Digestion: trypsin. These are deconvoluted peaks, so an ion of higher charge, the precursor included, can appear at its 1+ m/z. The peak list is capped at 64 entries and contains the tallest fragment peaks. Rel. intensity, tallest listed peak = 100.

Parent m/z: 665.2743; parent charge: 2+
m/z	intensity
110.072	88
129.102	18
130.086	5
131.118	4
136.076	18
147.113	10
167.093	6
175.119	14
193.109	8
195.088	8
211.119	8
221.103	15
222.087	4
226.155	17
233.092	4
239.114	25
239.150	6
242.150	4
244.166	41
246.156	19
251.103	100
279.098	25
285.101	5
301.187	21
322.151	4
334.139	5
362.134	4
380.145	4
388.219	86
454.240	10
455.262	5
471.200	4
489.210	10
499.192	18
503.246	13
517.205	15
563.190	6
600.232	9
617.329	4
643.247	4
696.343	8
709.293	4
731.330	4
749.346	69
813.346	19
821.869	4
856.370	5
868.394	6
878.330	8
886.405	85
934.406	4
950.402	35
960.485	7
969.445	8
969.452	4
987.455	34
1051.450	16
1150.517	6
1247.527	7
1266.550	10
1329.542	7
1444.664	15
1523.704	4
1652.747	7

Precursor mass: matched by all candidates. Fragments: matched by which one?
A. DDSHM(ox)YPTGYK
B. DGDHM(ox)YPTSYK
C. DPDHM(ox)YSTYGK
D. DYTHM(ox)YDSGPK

D = DYTHM(ox)YDSGPK. Count of matched b and y ions: 1 for A, 1 for B, 1 for C and 11 for D.

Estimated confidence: near certain
Fragment ions: 110.072: imm H; 129.102: y(1)-H2O; 130.086: y(1)-NH3; 136.076: imm Y; 147.113: y(1); 211.119: internal-TH-CO; 221.103: internal-TH-H2O; 226.155: y(2)-H2O; 239.114: internal-TH; 244.166: y(2); 251.103: a(2); 279.098: b(2); 285.101: internal-HM(ox); 301.187: y(3); 362.134: b(3)-H2O; 380.145: b(3); 388.219: y(4); 489.210: a(4); 499.192: b(4)-H2O; 503.246: y(5); 517.205: b(4); 563.190: internal-HM(ox)YD; 749.346: y(7)-CH4SO; 813.346: y(7); 878.330: b(7)-CH4SO; 886.405: y(8)-CH4SO; 950.402: y(8); 987.455: y(9)-CH4SO; 1051.450: y(9); 1150.517: y(10)-CH4SO; 1329.542: p